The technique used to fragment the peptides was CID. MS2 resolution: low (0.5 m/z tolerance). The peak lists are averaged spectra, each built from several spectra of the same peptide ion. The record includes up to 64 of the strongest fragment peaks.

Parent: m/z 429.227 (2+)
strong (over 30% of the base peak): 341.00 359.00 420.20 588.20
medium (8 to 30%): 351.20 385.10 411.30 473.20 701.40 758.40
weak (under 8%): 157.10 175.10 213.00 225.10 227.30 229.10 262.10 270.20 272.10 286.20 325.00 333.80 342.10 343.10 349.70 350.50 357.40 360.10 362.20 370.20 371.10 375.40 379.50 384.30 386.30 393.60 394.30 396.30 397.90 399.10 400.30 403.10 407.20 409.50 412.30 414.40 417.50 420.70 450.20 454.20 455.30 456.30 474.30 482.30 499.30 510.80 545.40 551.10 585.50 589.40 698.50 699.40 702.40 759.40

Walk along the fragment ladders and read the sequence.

The 2+ precursor ion, m/z 429.227, has neutral mass 856.439 Da.

y ladder as read from the C-terminus, with water plus a proton (19.018) as the base:
y1 175.10: +156.08 = R
y3 359.00: +183.90 = a gap (could be A + L/I, or P + S, in either order)
y4 473.20: +114.20 = N
y5 588.20: +115.00 = D
y6 701.40: +113.20 = L/I
y7 758.40: +57.00 = G
What remains between the final y ion and the whole peptide (MH+)? 99.05 = V

b ladder as read from the N-terminus, with a proton (1.007) as the base:
b 385.10: +384.09 = a gap (residues unknown)
b 499.30: +114.20 = N
From the final b ion to the whole peptide (MH+ minus water): 340.14 = a gap (residues unknown)

The steps fix VGLDN[gap 183.90]R, where a mass stands for residues that they leave open. Each L may be isoleucine.

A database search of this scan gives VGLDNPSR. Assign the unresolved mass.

183.90: PS, 184.085 by calculation
Its calculated mass is 856.440 Da, and the precursor gives 856.439.

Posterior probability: 0.99
Fragment assignments:
mz,ion
175.10,y1
351.20,y6^2
359.00,y3
360.10,y3+i
385.10,b4
386.30,b4+i
420.20,p-H2O^2
473.20,y4
474.30,y4+i
482.30,b5-NH3
499.30,b5
588.20,y5
701.40,y6
702.40,y6+i
758.40,y7
759.40,y7+i